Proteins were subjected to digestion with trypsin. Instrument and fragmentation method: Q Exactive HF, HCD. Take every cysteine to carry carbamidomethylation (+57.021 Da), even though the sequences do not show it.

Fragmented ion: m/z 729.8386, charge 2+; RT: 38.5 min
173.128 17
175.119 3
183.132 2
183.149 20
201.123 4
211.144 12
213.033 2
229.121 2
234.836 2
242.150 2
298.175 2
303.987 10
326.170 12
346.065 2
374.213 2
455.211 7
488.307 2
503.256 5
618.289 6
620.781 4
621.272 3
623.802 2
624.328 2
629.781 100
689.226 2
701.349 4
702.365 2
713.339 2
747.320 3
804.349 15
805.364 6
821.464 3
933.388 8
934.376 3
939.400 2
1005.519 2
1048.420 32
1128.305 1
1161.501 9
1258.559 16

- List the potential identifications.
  {"SIPLDEGEDEAQR": "99%"}

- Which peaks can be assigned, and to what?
  173.128 -> a2, 175.119 -> y1, 183.149 -> int IP-CO, 201.123 -> b2, 211.144 -> int IP, 298.175 -> b3, 326.170 -> int PLD, 374.213 -> y3, 455.211 -> int PLDE, 503.256 -> y4, 618.289 -> y5, 620.781 -> y11-H2O++, 621.272 -> y11-NH3++, 629.781 -> y11++, 747.320 -> y6, 804.349 -> y7, 933.388 -> y8, 1048.420 -> y9, 1161.501 -> y10, 1258.559 -> y11